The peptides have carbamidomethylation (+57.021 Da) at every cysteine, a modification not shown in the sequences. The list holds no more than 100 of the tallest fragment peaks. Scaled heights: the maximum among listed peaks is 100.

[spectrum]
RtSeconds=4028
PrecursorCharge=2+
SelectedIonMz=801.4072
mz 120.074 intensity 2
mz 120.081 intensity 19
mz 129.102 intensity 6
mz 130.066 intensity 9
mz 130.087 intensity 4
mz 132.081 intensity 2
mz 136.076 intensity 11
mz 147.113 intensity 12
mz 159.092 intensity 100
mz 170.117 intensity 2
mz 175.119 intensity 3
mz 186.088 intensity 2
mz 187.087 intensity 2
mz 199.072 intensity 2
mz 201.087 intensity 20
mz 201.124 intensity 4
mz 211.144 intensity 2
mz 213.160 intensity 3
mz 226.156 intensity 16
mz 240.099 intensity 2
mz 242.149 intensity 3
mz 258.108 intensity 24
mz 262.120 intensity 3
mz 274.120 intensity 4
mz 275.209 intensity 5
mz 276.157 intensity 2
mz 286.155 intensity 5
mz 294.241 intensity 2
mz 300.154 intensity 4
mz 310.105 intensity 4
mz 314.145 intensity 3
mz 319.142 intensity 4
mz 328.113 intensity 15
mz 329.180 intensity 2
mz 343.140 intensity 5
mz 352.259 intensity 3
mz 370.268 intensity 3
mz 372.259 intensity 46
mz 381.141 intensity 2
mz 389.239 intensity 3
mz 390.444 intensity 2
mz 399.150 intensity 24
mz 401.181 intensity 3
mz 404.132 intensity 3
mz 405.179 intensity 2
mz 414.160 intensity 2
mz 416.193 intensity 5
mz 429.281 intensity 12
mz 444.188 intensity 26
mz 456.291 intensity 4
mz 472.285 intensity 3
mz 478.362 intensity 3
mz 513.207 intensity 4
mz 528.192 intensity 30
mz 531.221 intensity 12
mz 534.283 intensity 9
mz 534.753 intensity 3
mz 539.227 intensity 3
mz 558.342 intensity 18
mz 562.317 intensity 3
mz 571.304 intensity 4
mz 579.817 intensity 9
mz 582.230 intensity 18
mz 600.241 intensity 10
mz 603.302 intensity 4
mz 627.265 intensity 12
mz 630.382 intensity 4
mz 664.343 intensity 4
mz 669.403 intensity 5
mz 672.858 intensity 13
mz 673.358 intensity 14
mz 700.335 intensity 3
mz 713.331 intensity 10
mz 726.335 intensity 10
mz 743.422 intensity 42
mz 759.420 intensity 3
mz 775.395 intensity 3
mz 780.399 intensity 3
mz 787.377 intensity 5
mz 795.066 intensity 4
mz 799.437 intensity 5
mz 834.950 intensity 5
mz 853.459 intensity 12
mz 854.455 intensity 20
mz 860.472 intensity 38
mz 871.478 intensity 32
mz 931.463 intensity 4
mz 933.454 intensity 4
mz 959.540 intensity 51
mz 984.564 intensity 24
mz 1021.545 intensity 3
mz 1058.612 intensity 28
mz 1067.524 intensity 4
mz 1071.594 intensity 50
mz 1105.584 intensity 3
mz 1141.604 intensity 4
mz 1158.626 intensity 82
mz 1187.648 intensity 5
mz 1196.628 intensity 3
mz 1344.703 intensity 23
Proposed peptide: (+43.01)-DVWSSIQGQWPKK
How sure: near certain
Modifications: carbamylation on the N-terminus; Molecular formula: C73H108N20O21; Precursor error: +0.0 ppm; Matched intensity: 58%; Bonds covered: 10 of 12; Source protein: AT-rich interactive domain-containing protein 4B (ARID4B, Q4LE39); Position in protein: 926-938; Organism: Homo sapiens; Stretches of unproven order: D1-V2, G8-Q9
Matched peaks: 129.102 (y1-H2O), 130.087 (y1-NH3), 147.113 (y1), 159.092 (Imm-W), 186.088 (internal-QG), 201.124 (internal-SI), 226.156 (internal-PK), 240.099 (b2-H2O), 242.149 (internal-IQ), 258.108 (b2), 274.120 (internal-WS), 275.209 (y2), 286.155 (internal-VW), 314.145 (internal-QGQ), 329.180 (internal-SIQ), 372.259 (y3), 416.193 (a3), 444.188 (b3), 513.207 (b4-H2O), 531.221 (b4), 558.342 (y4), 571.304 (y10-NH3++), 579.817 (y10++), 600.241 (b5-H2O), 664.343 (y11-NH3++), 672.858 (y11++), 673.358 (y11++ isotope), 713.331 (b6-H2O), 743.422 (y6), 854.455 (y7-NH3), 871.478 (y7), 984.564 (y8), 1071.594 (y9), 1141.604 (y10-NH3), 1158.626 (y10), 1344.703 (y11)

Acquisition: organism=Homo sapiens. Sample conditions: strain: U2OS; treatment: hydroxyurea; time: 24 h; extract: His10-SUMO-2 conjugate purification (denaturing). Protease for the digest: trypsin. Fragmentation method: HCD.